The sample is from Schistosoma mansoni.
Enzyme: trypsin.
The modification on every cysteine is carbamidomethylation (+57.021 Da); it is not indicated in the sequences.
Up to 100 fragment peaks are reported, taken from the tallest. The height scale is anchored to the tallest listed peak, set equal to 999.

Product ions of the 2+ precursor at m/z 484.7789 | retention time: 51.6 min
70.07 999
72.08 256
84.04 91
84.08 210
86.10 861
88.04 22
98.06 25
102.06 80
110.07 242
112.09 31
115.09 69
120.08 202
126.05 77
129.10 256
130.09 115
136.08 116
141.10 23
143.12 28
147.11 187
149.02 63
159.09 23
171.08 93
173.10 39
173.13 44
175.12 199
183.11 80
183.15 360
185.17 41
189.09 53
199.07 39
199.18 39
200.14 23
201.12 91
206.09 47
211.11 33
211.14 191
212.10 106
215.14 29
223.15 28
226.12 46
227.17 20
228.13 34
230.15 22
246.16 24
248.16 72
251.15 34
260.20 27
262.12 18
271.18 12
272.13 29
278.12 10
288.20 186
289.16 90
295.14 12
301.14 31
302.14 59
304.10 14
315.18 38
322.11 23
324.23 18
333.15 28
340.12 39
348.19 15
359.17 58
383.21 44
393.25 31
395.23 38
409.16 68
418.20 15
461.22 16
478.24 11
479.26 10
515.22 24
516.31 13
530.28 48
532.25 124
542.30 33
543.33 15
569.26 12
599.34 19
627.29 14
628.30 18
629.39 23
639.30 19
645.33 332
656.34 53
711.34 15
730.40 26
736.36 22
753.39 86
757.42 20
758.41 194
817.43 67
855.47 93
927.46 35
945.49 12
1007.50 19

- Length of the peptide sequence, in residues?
  Its length is 8 residues.

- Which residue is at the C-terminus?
  R, that is, arginine.

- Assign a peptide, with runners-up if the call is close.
  LPIINENR, very strong, 99%

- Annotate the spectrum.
  175.12 = y1; 289.16 = y2; 418.20 = y3; 532.25 = y4; 645.33 = y5; 758.41 = y6; 855.47 = y7; 211.14 = b2; 324.23 = b3; 272.13 = y2-NH3; 515.22 = y4-NH3; 628.30 = y5-NH3; 183.15 = a2; 199.18 = II-CO internal; 200.14 = IN-CO internal; 227.17 = II internal; 228.13 = IN internal; 70.07 = immonium P; 84.04 = immonium E-H2O; 86.10 = immonium L/I; 102.06 = immonium E; 112.09 = immonium R-NH3

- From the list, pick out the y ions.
  y1, y2, y3, y4, y5, y6 and y7.

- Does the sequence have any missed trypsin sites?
  There are none.

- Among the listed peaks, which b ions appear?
  b2 and b3.

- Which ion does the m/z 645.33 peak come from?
  The m/z 645.33 peak is y5, meaning the last 5 residues (INENR), charge 1+.